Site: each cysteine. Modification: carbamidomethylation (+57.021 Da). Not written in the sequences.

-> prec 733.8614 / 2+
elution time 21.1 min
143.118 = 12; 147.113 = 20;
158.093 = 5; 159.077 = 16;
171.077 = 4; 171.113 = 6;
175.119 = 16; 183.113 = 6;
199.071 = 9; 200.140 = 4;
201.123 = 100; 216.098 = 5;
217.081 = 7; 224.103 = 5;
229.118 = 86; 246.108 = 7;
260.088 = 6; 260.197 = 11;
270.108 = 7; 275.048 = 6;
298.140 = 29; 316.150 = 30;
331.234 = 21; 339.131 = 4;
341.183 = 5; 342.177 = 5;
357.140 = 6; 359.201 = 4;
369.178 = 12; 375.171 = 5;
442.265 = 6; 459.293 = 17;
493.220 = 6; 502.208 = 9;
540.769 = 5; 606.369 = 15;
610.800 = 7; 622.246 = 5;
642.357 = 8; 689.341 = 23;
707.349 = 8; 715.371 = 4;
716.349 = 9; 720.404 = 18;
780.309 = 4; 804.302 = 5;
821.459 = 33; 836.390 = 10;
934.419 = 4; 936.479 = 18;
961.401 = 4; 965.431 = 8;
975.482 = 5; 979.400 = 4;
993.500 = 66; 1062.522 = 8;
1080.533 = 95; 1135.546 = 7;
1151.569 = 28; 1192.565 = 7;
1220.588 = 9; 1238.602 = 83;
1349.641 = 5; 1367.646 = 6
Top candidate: VESASGDTNFQALK
Match confidence: 99%
Not ruled out: none close
Elemental formula: C62H99N17O24 | Calculated monoisotopic mass: 1465.7049 Da | Backbone bonds with an ion: 12 of 13 | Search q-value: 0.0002 | Order not fixed by the main ion series: N9-F10
Peak labels: {"147.113": "y1", "159.077": "int(SA)", "199.071": "int(ES-H2O)", "201.123": "a2", "216.098": "int(TN)", "217.081": "int(ES)", "229.118": "b2", "246.108": "int(SAS)", "260.088": "int(SGD)", "260.197": "y2", "298.140": "b3-H2O", "316.150": "b3", "331.234": "y3", "369.178": "b4-H2O", "442.265": "y4-NH3", "459.293": "y4", "540.769": "y10(2+)", "610.800": "y12-H2O(2+)", "720.404": "y6", "821.459": "y7", "936.479": "y8", "975.482": "y9-H2O", "993.500": "y9", "1062.522": "y10-H2O", "1080.533": "y10", "1151.569": "y11", "1220.588": "y12-H2O", "1238.602": "y12", "1349.641": "y13-H2O", "1367.646": "y13"}

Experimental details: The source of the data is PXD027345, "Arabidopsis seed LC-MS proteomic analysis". Organism(s): Arabidopsis thaliana. Conditions of this sample: strain: Columbia-0; material: germinating seeds; genotype: wild type; extract: total protein, chloroform/methanol precipitation, tryptic digest. The digestion used trypsin. Precursors were fragmented using HCD; instrument: Q Exactive HF.